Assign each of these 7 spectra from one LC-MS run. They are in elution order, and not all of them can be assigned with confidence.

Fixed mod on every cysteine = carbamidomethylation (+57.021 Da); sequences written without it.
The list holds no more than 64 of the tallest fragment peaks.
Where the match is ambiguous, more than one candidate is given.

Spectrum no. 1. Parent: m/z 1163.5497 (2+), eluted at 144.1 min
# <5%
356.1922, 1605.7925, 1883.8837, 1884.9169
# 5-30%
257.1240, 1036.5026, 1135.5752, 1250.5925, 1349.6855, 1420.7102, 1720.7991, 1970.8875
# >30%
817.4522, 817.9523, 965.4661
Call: GAQVSYN[+0.9840]GQAVDVAPFTSGETAR (prob. 0.95)
Calculated monoisotopic mass: 2325.0873 Da
Backbone bonds with an ion: 11 of 22
Protein match: Transcriptional regulator, Cro/CI family (PP_0852, Q88PJ8)
Species: Pseudomonas putida
Peak annotations: 965.4661 -> y9, 1250.5925 -> y12, 1036.5026 -> y10, 1720.7991 -> y17, 257.1240 -> b3, 1349.6855 -> y13, 1420.7102 -> y14, 1970.8875 -> y19, 1135.5752 -> y11, 1605.7925 -> y16, 356.1922 -> b4, 1883.8837 -> y18

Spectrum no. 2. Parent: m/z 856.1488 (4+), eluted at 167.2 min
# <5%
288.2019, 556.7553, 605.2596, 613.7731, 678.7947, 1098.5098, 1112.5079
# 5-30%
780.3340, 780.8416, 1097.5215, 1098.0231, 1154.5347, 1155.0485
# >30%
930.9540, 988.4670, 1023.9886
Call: TVDHMKEEAANFADPADRASQEEEFALELR via the M+2 peak (prob. 0.60); else anything else (prob. 0.40)
Peak annotations: 930.9540 -> y16 2+, 1023.9886 -> y18 2+, 988.4670 -> y17 2+, 1098.0231 -> y19 2+ isotope, 1097.5215 -> y19 2+, 780.8416 -> b14 2+ isotope, 780.3340 -> b14 2+, 1154.5347 -> y20 2+, 1112.5079 -> b10, 613.7731 -> b11 2+, 556.7553 -> b10 2+, 605.2596 -> b11-NH3 2+, 288.2019 -> y2, 678.7947 -> b12-NH3 2+

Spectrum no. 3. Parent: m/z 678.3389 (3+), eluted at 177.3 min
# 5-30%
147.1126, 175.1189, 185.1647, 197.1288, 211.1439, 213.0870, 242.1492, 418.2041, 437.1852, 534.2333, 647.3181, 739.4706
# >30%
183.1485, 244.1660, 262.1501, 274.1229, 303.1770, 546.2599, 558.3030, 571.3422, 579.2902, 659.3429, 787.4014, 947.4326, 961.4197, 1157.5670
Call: QLMIEASTPLCQLQDAGR via the M+2 peak (prob. 0.99)
Calculated monoisotopic mass: 2029.9925 Da
Backbone bonds with an ion: 9 of 17
Protein match: Urea amidolyase-related protein (PP_4575, Q88E91)
Species: Pseudomonas putida
Peak annotations: 947.4326 -> y8, 659.3429 -> y6, 579.2902 -> y10 2+, 546.2599 -> y5, 183.1485 -> PL-CO internal, 274.1229 -> LC internal, 787.4014 -> y7, 1157.5670 -> y10, 303.1770 -> y3, 211.1439 -> PL internal, 418.2041 -> y4, 175.1189 -> y1, 242.1492 -> b2

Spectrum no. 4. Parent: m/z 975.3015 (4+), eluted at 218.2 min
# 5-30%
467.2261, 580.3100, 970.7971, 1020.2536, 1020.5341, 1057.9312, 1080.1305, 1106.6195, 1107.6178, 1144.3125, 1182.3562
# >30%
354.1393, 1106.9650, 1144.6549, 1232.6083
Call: TDHILFIASGAFHLSKPSDLVPELQGRLPIRVELK via the M+1 peak (prob. 0.60); else anything else (prob. 0.40)
Peak annotations: 1144.6549 -> y31 3+ isotope, 354.1393 -> b3, 1080.1305 -> y19 2+, 1144.3125 -> y31 3+, 467.2261 -> b4, 1106.6195 -> y30 3+, 580.3100 -> b5, 970.7971 -> precursor-NH3 4+

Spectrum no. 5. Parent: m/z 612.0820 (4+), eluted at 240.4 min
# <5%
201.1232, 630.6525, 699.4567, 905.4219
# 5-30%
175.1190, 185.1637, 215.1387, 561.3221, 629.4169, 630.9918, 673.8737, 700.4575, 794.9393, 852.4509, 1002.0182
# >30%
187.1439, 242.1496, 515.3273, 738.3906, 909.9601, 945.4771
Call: GAIVTLADDIEATLKASEISRDR via the M+1 peak (prob. 0.85); else anything else (prob. 0.15)
Calculated monoisotopic mass: 2443.2918 Da
Backbone bonds with an ion: 9 of 22
Protein match: 30S ribosomal protein S1 (rpsA, Q88M03)
Species: Pseudomonas putida
Peak annotations: 945.4771 -> y17 2+, 187.1439 -> TL-CO internal, 242.1496 -> b3, 738.3906 -> y13 2+, 909.9601 -> y16 2+, 852.4509 -> y15 2+, 215.1387 -> TL internal, 794.9393 -> y14 2+, 175.1190 -> y1, 673.8737 -> y12 2+, 1002.0182 -> y18 2+, 630.9918 -> y17 3+ isotope, 201.1232 -> VT internal, 630.6525 -> y17 3+

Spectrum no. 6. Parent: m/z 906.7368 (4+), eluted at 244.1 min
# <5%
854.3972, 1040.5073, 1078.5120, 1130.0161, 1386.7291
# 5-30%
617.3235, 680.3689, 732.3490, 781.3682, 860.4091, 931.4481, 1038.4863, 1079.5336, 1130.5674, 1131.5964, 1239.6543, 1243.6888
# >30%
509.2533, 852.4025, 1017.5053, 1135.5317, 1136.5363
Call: KILEVGEDNVAAFIAEPIQGAGGVIIPPETYWPK via the M+2 peak (prob. 0.60); else anything else (prob. 0.40)
Peak annotations: 1017.5053 -> y8, 509.2533 -> y8 2+, 1130.5674 -> y9, 1239.6543 -> b12, 1243.6888 -> y10, 1131.5964 -> b23-H2O 2+, 1386.7291 -> b13

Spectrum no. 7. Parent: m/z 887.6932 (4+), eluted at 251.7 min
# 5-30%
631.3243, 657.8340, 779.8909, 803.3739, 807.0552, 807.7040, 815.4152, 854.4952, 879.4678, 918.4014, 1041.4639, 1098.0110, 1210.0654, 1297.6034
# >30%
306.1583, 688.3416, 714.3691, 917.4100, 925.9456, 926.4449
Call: VSGVLLDLGVSSPQLDDPERGFSFLNDGPLDMR via the M+2 peak (prob. 0.75); else VSGVLLDLGVSSPQLDDPERGFSFLN[+0.9840]DGPLDMR via the M+1 peak (prob. 0.15)
The 1 Da shift has two readings: isotope or deamidation.
Protein match: Ribosomal RNA small subunit methyltransferase H (rsmH, Q88N84)
Species: Pseudomonas putida
Peak annotations, taking the likeliest candidate: 688.3416 -> y6, 306.1583 -> y2, 917.4100 -> y8, 926.4449 -> y16 2+ isotope, 925.9456 -> y16 2+, 1210.0654 -> y21 2+, 803.3739 -> y7, 631.3243 -> y5, 854.4952 -> b9, 807.0552 -> y21 3+

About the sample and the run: The sample was taken from Pseudomonas putida KT2440. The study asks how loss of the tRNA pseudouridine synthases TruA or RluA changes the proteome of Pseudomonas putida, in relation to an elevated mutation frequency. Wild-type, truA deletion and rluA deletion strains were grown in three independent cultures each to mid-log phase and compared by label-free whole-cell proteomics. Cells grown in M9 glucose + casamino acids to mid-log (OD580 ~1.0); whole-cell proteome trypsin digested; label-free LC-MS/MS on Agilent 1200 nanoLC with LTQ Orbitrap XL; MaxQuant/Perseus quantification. The sample: strain: PaW85 (KT2440 isogenic); material: whole cells; genotype: rluA deletion; medium: M9 glucose + casamino acids; time: mid-log phase. Digested with trypsin. Measured on LTQ Orbitrap XL.